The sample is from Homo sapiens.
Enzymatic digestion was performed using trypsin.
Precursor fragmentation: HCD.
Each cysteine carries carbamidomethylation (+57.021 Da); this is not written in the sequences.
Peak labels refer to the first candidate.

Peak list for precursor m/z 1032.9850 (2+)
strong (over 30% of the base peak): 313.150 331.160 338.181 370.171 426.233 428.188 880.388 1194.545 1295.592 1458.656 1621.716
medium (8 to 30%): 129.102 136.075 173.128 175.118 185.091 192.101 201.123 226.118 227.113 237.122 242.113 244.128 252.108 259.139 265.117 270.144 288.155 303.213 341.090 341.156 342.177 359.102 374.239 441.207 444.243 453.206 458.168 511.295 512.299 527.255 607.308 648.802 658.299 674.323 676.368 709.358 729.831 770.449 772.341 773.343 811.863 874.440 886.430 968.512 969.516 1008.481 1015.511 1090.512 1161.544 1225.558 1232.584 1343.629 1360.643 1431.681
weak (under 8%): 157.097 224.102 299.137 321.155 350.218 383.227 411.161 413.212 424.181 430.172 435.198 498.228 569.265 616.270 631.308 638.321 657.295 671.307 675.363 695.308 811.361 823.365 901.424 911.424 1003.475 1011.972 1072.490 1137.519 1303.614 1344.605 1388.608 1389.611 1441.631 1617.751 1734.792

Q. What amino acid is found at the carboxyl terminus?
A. R, that is, arginine.

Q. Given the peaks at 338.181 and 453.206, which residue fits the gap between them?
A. Subtraction gives 115.025, which matches the residue mass of aspartate (D) (115.027).

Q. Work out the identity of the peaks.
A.
136.075  immonium Y
173.128  internal IS-CO
175.118  y1
201.123  internal IS
226.118  b2-H2O
237.122  internal YT-CO
244.128  b2
265.117  internal YT
313.150  b3-H2O
321.155  y2-NH3
331.160  b3
338.181  y2
426.233  b4-H2O
428.188  internal GQNQ
435.198  y3-H2O
444.243  b4
453.206  y3
569.265  y9^2
607.308  b5
695.308  y5
729.831  y12^2
811.361  y13^2
811.863  y13^2 isotope
823.365  y6
880.388  y7
911.424  y15^2
1008.481  y8
1137.519  y9
1194.545  y10
1225.558  b11-NH3
1295.592  y11
1441.631  y12-NH3
1458.656  y12
1621.716  y13
1734.792  y14

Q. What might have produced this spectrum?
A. [+43.0058]-SISLYYTGEKGQNQDYR
P(correct): 0.99
Could also be: -

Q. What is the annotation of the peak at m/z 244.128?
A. m/z 244.128 is b2: the first 2 residues (SI), charge 1+.

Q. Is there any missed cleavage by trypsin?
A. 1 found, after K10.

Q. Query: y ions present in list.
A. y1, y2, y3, y5, y6, y7, y8, y9, y10, y11, y12, y13, y14 and y15.